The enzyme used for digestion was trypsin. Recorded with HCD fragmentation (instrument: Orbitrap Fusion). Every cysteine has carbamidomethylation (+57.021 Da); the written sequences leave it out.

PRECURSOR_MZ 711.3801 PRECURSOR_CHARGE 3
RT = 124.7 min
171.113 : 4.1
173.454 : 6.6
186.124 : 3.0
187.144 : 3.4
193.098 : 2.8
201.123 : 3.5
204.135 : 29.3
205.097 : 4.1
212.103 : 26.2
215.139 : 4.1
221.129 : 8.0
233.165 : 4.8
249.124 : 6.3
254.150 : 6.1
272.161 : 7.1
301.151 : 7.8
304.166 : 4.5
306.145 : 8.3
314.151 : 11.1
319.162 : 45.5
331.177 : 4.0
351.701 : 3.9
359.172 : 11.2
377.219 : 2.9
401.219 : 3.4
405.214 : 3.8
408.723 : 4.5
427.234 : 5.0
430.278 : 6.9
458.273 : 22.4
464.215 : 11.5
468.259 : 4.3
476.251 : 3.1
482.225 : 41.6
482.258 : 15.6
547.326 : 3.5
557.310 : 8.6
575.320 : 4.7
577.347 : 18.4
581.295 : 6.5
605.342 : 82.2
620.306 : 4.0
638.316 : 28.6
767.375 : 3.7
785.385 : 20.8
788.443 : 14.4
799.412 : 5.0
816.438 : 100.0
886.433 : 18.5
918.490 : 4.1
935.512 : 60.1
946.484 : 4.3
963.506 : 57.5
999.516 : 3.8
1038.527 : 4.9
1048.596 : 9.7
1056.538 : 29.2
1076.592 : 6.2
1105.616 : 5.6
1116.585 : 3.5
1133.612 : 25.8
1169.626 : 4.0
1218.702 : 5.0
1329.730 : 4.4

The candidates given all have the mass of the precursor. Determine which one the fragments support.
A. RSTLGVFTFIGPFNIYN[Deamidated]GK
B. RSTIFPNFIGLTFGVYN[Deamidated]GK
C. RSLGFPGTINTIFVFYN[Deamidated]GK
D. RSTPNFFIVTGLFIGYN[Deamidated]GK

Pick B, RSTIFPNFIGLTFGVYN[Deamidated]GK.

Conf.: 0.99
Assigned peaks:
816.438 → b7
605.342 → b5
935.512 → a8
963.506 → b8
319.162 → y3
482.225 → y4
204.135 → y2
1056.538 → y10
638.316 → y6
212.103 → PN internal
1133.612 → b10
458.273 → b4
785.385 → y7
886.433 → y8
577.347 → a5
482.258 → b8++
788.443 → a7
464.215 → y4-H2O
359.172 → FPN internal
1048.596 → a9
306.145 → TFG internal
221.129 → b4-NH3++
301.151 → y3-H2O
272.161 → GLT internal
430.278 → a4
581.295 → y5
249.124 → TF internal
1076.592 → b9
254.150 → GLT-H2O internal
1105.616 → a10
799.412 → b7-NH3
1038.527 → y10-H2O
408.723 → b7++
304.166 → FGV internal
1329.730 → b12-H2O
946.484 → b8-NH3
215.139 → TI internal
205.097 → FG internal
171.113 → IG internal
1169.626 → y11
351.701 → b6++
405.214 → TFGV internal
999.516 → y9
1116.585 → b10-NH3
187.144 → TI-CO internal
186.124 → y2-H2O